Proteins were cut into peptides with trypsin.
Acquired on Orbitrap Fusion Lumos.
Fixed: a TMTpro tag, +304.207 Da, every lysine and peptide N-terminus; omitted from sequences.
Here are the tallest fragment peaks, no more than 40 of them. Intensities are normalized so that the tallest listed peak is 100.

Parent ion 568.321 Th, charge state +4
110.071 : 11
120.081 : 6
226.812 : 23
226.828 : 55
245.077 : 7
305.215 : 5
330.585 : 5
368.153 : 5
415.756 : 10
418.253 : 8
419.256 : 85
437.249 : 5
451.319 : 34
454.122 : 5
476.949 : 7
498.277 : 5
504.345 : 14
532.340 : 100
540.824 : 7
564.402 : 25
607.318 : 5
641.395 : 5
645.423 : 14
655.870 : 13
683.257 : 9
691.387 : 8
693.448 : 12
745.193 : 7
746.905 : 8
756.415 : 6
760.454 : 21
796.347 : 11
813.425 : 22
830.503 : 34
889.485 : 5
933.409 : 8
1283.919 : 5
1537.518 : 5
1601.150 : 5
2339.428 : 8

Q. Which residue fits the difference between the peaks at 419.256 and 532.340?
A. Subtraction gives 113.084, which matches the residue mass of leucine or isoleucine (L/I) (113.084).

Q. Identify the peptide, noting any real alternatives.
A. NLLDQ(+0.98)ATEHLHELK (99%)

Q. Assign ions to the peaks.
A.
451.319	y_1+
564.402	y_2+
693.448	y_3+
830.503	y_4+
415.756	y_4++
540.824	y_6++
655.870	y_8++
691.387	y_9++
813.425	y_11++
419.256	b_1+
532.340	b_2+
645.423	b_3+
760.454	b_4+
889.485	b_5+
607.318	b_13+++
746.905	y_10-H2O++
504.345	a_2+
245.077	int(DQ(+0.98))
368.153	int(TEH)
110.071	immonium H
305.215	intact tag

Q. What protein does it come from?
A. Restriction endonuclease type I HsdR N-terminal domain-containing protein (Bd2673, Q6MJU5), residues 13 to 26.

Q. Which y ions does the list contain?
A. y1, y2, y3, y4, y6, y8, y9 and y11.